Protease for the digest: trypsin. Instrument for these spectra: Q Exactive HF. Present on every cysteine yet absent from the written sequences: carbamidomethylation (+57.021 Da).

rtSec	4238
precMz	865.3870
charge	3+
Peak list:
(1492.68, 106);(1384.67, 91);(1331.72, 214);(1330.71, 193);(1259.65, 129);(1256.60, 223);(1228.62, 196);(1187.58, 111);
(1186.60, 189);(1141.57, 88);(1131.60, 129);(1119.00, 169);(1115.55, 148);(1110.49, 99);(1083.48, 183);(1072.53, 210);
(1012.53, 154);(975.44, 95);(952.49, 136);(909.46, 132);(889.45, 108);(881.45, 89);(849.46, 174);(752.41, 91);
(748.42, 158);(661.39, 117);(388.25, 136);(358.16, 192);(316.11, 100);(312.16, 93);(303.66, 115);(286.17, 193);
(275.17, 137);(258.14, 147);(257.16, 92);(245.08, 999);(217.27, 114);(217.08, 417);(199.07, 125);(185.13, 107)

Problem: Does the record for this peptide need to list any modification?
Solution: Yes, the peptide has deamidation on N1.

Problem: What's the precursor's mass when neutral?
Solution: Taking the proton mass 1.00728 off the m/z and then multiplying by 3 gives 2593.139 Da.

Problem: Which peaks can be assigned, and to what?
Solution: {"y2 +QK": 275.17, "y3 +L": 388.25, "y6 +TTA": 661.39, "y7 +S": 748.42, "y8 +T": 849.46, "y9 +Y": 1012.53, "y10 +E": 1141.57, "y11 +D": 1256.60, "y12 +K": 1384.67, "y17(2+)": 975.44, "y19(2+) +SE": 1083.48, "y20(2+) +A": 1119.00, "b2 +N(deam)E": 245.08, "b3 +I": 358.16, "y2-H2O": 257.16, "y2-NH3": 258.14, "y20-NH3(2+)": 1110.49, "a2": 217.08, "int(IA)": 185.13, "int(TAL)": 286.17, "int(DEA)": 316.11}

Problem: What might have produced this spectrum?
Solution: N(deam)EIASESYDEAKDEYTSTTALQK, 95%

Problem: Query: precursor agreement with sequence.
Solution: The expected m/z is 865.3924, making the error -6.3 ppm.

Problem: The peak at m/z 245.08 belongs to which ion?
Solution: At m/z 245.08 the ion is b2, which denotes the first 2 residues (NE), charge 1+.

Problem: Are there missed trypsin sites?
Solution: The count is 1, after K12.